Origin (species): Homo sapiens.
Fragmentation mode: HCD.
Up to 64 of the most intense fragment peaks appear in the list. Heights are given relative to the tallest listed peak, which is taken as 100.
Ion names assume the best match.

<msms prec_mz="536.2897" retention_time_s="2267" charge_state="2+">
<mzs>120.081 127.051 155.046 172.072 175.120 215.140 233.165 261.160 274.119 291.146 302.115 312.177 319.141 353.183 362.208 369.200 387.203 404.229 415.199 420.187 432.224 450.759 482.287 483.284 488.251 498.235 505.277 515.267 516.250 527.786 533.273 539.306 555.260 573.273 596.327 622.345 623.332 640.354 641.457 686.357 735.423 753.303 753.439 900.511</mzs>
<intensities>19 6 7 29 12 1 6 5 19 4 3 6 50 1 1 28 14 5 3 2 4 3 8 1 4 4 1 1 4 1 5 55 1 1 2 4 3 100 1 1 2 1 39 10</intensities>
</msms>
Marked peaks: 120.081 -> F immonium; 155.046 -> b2-NH3; 172.072 -> b2; 175.120 -> y1; 215.140 -> internal-LT; 233.165 -> internal-FL-CO; 261.160 -> internal-FL; 291.146 -> a3; 302.115 -> b3-NH3; 312.177 -> y2; 319.141 -> b3; 362.208 -> internal-FLT; 369.200 -> y3; 404.229 -> a4; 415.199 -> b4-NH3; 432.224 -> b4; 450.759 -> y8^2; 482.287 -> y4; 505.277 -> a5; 515.267 -> b5-H2O; 516.250 -> b5-NH3; 533.273 -> b5; 539.306 -> y5; 573.273 -> b6-NH3; 622.345 -> y6-H2O; 623.332 -> y6-NH3; 640.354 -> y6; 686.357 -> b7-NH3; 735.423 -> y7-H2O; 753.439 -> y7; 900.511 -> y8
Candidates:
- GNFLTGLGHR [99%]
Formula: C47H74N16O13; Calculated mass: 1070.5621 Da; Error: +2.5 ppm; Intensity explained: 88%; Bonds covered: 8 of 9; Protein match: Beta-defensin 1 (DEFB1, P60022); Residues: 22-31; Measured neutral mass: 1070.565 Da; Residues whose order the peaks leave open: G1-N2